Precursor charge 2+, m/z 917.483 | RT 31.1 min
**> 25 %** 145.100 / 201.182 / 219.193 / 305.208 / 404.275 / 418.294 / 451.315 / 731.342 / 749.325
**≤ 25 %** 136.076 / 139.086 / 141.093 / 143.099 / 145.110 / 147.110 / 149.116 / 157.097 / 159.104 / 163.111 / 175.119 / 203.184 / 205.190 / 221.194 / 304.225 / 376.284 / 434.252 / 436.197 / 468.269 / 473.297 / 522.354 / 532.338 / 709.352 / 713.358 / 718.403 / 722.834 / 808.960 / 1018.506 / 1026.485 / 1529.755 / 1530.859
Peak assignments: y1 +K(itraq8) = 451.315; y2 +A = 522.354; b1 +(itraq8)-I = 418.294; b2 +N = 532.338; b4 +AD = 718.403; b7 +GNE = 1018.506; Imm-Y = 136.076
ID: (itraq8)-INADGNEYMAK(itraq8)
Match confidence: fairly high
Lower-ranked matches: n/a
Elemental formula: C65[13C]14H128N20[15N]2O25S
Share of listed intensity explained: 14%
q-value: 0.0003
Protein: Beta-1,3-glucan-binding protein (C7M84_011251, A0A423T231)
Protein positions: 39-49
Organism: Penaeus vannamei
Residues whose order the peaks leave open: A3-D4, G5-E7, Y8-M9

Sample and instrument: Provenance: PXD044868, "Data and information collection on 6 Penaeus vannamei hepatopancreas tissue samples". In terms of species, the sample is from Penaeus vannamei. Experimental condition: material: hepatopancreas; treatment: white spot syndrome virus infection; time: 12 h post infection. Cleaved with trypsin. Tandem mass spectra were obtained on Q Exactive HF.